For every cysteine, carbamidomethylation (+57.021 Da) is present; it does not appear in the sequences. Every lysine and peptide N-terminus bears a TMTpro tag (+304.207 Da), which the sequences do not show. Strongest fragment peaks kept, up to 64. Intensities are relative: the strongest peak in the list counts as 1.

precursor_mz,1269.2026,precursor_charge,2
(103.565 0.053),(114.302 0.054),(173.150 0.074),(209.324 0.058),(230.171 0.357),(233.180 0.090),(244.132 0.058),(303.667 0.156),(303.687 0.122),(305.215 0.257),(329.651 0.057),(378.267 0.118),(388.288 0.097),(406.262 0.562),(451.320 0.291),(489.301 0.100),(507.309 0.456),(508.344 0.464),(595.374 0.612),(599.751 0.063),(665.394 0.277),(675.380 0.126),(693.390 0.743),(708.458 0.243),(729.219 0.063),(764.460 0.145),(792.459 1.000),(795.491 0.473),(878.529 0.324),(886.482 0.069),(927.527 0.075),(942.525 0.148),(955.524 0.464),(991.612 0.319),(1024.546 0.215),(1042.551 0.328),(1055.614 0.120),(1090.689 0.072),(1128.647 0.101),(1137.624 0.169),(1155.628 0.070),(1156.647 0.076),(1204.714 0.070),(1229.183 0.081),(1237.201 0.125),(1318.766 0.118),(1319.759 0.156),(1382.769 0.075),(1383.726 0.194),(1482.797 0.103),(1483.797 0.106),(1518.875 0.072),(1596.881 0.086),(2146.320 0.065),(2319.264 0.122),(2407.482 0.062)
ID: TTWVYSINNVLM(+15.99)SLSGK, 99%
Modified residues: oxidation on M12; Molecular formula: C102[13C]14H187N23[15N]4O33S; Calculated mass: 2536.3856 Da; Bonds covered: 15 of 16; From protein: Mitogen-activated protein kinase kinase kinase kinase 1 (MAP4K1, Q92918); Species: Homo sapiens; Stretches of unproven order: none
What each peak is: whole tag at 305.215, a1 at 378.267, b1 at 406.262, y1 at 451.320, b2-H2O at 489.301, b2 at 507.309, y2 at 508.344, y3 at 595.374, a3 at 665.394, b3-H2O at 675.380, b3 at 693.390, y4 at 708.458, a4 at 764.460, b4 at 792.459, y5 at 795.491, y6-CH4SO at 878.529, a5 at 927.527, y6 at 942.525, b5 at 955.524, y7-CH4SO at 991.612, b6-H2O at 1024.546, b6 at 1042.551, y7 at 1055.614, b7-H2O at 1137.624, b7 at 1155.628, precursor-CH4SO 2+ at 1237.201, y10-CH4SO at 1318.766, y10-CH4SO isotope at 1319.759, y10 at 1382.769, b9 at 1383.726, b10 at 1482.797, b10 isotope at 1483.797, y12-CH4SO at 1518.875

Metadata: The biological material was derived from Homo sapiens. Sample details: material: cells; health: childhood B cell precursor acute lymphoblastic leukemia; extract: soluble protein after heat treatment; fraction: 56. The proteins underwent trypsin digestion. Instrument used: Q Exactive HF. Fragmentation used: HCD.